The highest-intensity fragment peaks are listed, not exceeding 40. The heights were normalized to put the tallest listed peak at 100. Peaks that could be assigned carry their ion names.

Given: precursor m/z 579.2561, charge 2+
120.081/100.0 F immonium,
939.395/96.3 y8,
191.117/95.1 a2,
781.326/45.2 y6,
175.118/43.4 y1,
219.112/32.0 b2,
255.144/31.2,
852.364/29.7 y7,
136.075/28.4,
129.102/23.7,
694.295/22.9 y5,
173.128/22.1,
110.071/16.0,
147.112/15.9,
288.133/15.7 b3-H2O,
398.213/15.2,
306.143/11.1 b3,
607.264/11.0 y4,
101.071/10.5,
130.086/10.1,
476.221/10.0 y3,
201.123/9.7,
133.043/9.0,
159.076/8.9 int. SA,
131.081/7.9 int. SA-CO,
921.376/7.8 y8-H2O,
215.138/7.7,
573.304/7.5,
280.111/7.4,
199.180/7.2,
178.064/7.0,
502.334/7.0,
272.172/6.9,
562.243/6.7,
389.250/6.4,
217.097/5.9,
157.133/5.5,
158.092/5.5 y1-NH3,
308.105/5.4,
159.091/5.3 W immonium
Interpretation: AFSASSMWDR, probability 99%
Monoisotopic mass: 1156.4971 Da
Bonds covered: 7 of 9
Source protein: Uncharacterized protein LOC116297801 (LOC116297801, A0A6P8I9V9)
Termini: one end was not made by the enzyme

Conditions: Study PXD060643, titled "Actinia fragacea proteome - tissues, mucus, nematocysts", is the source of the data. This one is from Actinia fragacea. The protease here was trypsin. Measurements were performed with Q Exactive HF as the instrument.